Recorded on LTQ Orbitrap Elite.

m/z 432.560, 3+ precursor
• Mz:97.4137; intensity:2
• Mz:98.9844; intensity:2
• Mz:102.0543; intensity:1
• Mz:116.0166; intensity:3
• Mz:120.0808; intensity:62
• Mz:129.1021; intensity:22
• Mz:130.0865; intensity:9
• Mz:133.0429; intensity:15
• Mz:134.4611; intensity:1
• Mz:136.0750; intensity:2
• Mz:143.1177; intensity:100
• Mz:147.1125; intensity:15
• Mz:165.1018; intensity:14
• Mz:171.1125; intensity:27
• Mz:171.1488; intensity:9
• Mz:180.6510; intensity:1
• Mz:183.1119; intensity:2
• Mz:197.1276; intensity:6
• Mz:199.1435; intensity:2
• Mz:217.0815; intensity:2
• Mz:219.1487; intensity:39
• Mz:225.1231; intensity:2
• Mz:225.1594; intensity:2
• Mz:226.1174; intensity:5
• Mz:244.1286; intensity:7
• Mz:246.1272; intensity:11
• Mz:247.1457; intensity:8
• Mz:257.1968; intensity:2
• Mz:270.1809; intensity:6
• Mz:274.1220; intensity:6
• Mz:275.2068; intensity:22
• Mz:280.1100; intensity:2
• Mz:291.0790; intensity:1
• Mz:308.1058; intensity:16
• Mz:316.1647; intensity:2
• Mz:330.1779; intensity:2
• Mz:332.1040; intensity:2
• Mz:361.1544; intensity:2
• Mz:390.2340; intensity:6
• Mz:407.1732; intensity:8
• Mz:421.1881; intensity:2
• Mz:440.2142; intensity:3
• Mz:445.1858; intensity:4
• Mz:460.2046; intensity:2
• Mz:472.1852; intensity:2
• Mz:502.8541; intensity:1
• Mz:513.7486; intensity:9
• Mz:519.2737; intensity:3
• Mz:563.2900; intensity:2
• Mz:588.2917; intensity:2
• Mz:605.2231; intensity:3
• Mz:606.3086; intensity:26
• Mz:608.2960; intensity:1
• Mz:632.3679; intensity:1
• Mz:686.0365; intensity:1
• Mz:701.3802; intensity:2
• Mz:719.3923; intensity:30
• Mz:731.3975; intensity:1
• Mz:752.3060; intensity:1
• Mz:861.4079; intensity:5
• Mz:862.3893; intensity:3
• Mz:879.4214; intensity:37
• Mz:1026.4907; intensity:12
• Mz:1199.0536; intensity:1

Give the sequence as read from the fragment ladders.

Taking the precursor at m/z 432.560 with its charge of 3+, we get a neutral mass of 1294.658 Da.

The y ladder begins at 19.018 (water plus a proton) and is read from the C-terminus:
y1 147.1125: +128.0947 = K
y2 275.2068: +128.0943 = K
y3 390.2340: +115.0272 = D
y4 519.2737: +129.0397 = E
y5 606.3086: +87.0349 = S
y6 719.3923: +113.0837 = L/I
y7 879.4214: +160.0291 = C(+57.02)
y8 1026.4907: +147.0693 = F
End of the y ladder to MH+: 269.17 = a mass that would fit L/I + R

In the b series, reading runs from the N-terminus and begins at a proton (1.007):
b2 171.1125: +170.1052 = a mass that would fit A + V, or G + L/I
b3 270.1809: +99.0684 = V

Combined: {170.1052}VFC[Carbamidomethyl]LSEDKK. These steps give only the mass of each gap. I and L are not distinguished.

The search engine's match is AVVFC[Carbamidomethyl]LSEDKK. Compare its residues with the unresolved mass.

170.1052 = AV (calculated 170.106)
Whole peptide: calculated 1294.659 Da, measured 1294.658.

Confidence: confident
Assignments:
* 143.12 = a2
* 120.08 = imm. F
* 219.15 = internal VF-28
* 879.42 = y7
* 719.39 = y6
* 171.11 = b2
* 606.31 = y5
* 129.10 = y1-18
* 275.21 = y2
* 308.11 = internal FC[Carbamidomethyl]
* 147.11 = y1
* 133.04 = imm. C(cam)
* 1026.49 = y8
* 246.13 = internal C[Carbamidomethyl]L-28
* 513.75 = y8^2
* 130.09 = y1-17
* 171.15 = internal VV-28
* 407.17 = internal VFC[Carbamidomethyl]
* 247.15 = internal VF
* 244.13 = internal DK
* 390.23 = y3
* 270.18 = b3
* 274.12 = internal C[Carbamidomethyl]L
* 861.41 = y7-18
* 445.19 = internal LSED
* 862.39 = y7-17
* 519.27 = y4
* 440.21 = y7^2
* 199.14 = internal VV
* 257.20 = y2-18
* 332.10 = internal SED
* 217.08 = internal SE
* 361.15 = internal C[Carbamidomethyl]LS
* 588.29 = y5-18
* 701.38 = y6-18
* 280.11 = internal FC[Carbamidomethyl]-28
* 421.19 = internal FC[Carbamidomethyl]L
* 460.20 = internal SEDK
* 102.05 = imm. E